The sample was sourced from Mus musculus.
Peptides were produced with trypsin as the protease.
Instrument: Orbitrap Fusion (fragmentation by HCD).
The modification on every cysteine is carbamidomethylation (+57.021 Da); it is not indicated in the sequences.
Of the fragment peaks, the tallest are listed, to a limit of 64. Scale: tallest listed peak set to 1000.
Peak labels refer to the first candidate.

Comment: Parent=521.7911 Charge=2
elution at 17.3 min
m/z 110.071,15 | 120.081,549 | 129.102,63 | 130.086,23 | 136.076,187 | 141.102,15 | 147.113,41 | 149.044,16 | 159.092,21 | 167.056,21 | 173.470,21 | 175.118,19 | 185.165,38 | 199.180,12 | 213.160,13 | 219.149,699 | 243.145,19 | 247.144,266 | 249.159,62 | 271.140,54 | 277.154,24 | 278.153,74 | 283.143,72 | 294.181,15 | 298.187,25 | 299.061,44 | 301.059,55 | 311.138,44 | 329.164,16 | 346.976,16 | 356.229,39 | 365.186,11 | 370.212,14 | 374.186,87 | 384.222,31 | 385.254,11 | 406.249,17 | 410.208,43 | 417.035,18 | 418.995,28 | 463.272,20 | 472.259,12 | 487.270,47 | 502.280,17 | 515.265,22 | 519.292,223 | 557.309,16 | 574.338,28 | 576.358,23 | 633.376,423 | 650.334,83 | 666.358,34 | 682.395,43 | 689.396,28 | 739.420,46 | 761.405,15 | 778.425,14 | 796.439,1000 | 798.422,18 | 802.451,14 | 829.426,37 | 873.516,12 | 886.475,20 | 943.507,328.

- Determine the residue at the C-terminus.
  Lysine, i.e. K.

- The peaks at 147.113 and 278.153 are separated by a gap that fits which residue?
  The interval measures 131.040 and matches methionine (M), residue mass 131.040.

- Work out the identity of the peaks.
  796.439	y5
219.149	a2
120.081	imm(F)
633.376	y4
943.507	y6
247.144	b2
519.292	int YLK[GG]
136.076	imm(Y)
374.186	int K[GG]M
650.334	int YLK[GG]M
278.153	y2
283.143	int FY-CO
129.102	y1-H2O
249.159	int YL-CO
487.270	int LK[GG]M
311.138	int FY
410.208	b3
147.113	y1
356.229	int LK[GG]
666.358	int FYLK[GG]
277.154	int YL
130.086	y1-NH3
502.280	y3-H2O
472.259	y6²⁺

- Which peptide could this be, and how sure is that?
  VFYLK[GG]MK 99%